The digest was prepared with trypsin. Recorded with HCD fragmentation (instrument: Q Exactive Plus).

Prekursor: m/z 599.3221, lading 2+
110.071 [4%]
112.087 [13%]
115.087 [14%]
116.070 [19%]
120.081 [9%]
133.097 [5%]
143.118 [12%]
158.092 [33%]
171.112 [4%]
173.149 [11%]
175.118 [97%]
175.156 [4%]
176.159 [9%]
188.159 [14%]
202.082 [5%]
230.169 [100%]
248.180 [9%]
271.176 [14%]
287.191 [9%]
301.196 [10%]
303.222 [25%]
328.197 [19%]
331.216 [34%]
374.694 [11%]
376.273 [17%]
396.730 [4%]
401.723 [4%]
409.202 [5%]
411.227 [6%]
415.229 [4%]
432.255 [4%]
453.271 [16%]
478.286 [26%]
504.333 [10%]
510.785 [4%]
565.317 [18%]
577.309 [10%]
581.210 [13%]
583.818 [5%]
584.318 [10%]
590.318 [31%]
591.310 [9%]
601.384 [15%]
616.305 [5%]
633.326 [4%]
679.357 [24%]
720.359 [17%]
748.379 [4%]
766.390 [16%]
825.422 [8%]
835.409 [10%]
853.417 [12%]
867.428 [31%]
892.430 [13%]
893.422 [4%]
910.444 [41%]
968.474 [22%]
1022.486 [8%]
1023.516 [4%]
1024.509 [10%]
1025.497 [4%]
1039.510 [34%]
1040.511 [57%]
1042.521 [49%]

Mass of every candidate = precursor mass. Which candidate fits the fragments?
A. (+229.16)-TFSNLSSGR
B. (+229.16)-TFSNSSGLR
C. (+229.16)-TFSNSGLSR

B = (+229.16)-TFSNSSGLR. Matching the b and y ions to the spectrum gives 9 for A, 13 for B and 11 for C.

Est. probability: 99%
Explained peaks: 175.12 y(1), 432.26 y(4), 633.33 y(6), 720.36 y(7), 867.43 y(8), 331.22 b(1), 478.29 b(2), 565.32 b(3), 679.36 b(4), 766.39 b(5), 853.42 b(6), 910.44 b(7), 1023.52 b(8), 158.09 y(1)-17, 271.18 y(2)-17, 328.20 y(3)-17, 415.23 y(4)-17, 616.31 y(6)-17, 748.38 b(5)-18, 835.41 b(6)-18, 892.43 b(7)-18, 893.42 b(7)-17, 303.22 a(1), 825.42 a(6), 590.32 p-18^2, 143.12 int GL-28, 171.11 int GL, 202.08 int SN, 112.09 Imm-R-17, 120.08 Imm-F, 230.17 intact tag